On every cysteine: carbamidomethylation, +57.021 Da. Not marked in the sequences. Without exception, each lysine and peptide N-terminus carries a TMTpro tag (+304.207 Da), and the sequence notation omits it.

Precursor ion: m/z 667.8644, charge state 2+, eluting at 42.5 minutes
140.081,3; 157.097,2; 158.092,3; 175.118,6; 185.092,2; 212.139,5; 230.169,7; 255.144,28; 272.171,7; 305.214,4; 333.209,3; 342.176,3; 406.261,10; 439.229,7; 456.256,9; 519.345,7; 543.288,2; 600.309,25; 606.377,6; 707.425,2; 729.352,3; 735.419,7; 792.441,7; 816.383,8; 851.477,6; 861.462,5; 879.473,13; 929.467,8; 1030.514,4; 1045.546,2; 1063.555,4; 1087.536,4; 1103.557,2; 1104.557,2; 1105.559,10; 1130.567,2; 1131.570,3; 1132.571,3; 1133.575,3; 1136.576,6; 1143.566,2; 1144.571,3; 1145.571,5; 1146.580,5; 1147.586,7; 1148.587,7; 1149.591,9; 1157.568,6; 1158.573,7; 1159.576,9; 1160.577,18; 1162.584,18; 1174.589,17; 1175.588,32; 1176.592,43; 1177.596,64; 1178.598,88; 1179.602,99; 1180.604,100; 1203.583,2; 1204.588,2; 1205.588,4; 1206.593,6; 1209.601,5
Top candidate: TISEGSPSPR (confidence 99%)
Theoretical neutral mass: 1333.7162 Da | Share of listed intensity explained: 23% | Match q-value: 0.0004 | Measured neutral mass: 1333.714 Da | Order not fixed by the main ion series: P7-S8
Assigned peaks:
  158.092 y1-NH3
  175.118 y1
  255.144 y2-NH3
  272.171 y2
  305.214 intact tag
  342.176 y3-NH3
  406.261 b1
  439.229 y4-NH3
  456.256 y4
  519.345 b2
  543.288 y5
  600.309 y6
  606.377 b3
  707.425 a4
  729.352 y7
  735.419 b4
  792.441 b5
  816.383 y8
  851.477 a6
  861.462 b6-H2O
  879.473 b6
  929.467 y9
  1045.546 b8-H2O
  1063.555 b8

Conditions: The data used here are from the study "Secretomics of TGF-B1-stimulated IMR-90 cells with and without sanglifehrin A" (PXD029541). The sample under study is from Homo sapiens. The study asks whether the natural product sanglifehrin A, which targets the collagen chaperone cyclophilin B, reduces collagen secretion by activated myofibroblasts. The secreted proteins of TGF-beta1-stimulated IMR-90 lung fibroblasts, with and without sanglifehrin A, were profiled by TMT-labelled quantitative proteomics. Each run holds a fraction of one multiplexed pool. Digestion of the proteins employed trypsin.